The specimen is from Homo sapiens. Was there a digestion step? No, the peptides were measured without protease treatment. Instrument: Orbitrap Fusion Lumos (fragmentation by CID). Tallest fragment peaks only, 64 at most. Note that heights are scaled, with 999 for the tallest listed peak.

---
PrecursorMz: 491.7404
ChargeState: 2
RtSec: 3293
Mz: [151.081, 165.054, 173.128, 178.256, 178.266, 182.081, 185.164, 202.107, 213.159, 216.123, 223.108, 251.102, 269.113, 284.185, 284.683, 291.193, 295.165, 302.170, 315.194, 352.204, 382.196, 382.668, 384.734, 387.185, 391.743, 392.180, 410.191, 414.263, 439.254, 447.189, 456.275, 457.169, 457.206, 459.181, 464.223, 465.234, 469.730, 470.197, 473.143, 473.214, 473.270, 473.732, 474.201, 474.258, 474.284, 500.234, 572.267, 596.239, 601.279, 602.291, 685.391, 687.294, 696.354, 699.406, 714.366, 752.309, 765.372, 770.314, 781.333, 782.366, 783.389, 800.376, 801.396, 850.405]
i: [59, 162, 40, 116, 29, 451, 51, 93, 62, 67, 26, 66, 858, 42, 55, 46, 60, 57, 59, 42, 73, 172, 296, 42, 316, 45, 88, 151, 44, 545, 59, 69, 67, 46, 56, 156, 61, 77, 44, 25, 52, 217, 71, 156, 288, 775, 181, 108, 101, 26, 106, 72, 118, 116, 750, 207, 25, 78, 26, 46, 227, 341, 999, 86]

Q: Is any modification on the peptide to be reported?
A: No, none to report.

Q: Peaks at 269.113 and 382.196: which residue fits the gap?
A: Measured gap 113.083 versus residue mass 113.084: a match to leucine or isoleucine (L/I).

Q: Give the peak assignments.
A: 182.081 = y1 | 269.113 = y2 | 382.196 = y3 | 770.314 = y7 | 213.159 = b2 | 500.234 = b5 | 601.279 = b6 | 714.366 = b7 | 801.396 = b8 | 251.102 = y2-H2O | 465.234 = y4-H2O | 752.309 = y7-H2O | 696.354 = b7-H2O | 783.389 = b8-H2O | 185.164 = a2 | 302.170 = int. TLS | 387.185 = int. GDTL

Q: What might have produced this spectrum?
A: LVDGDTLSY (very strong)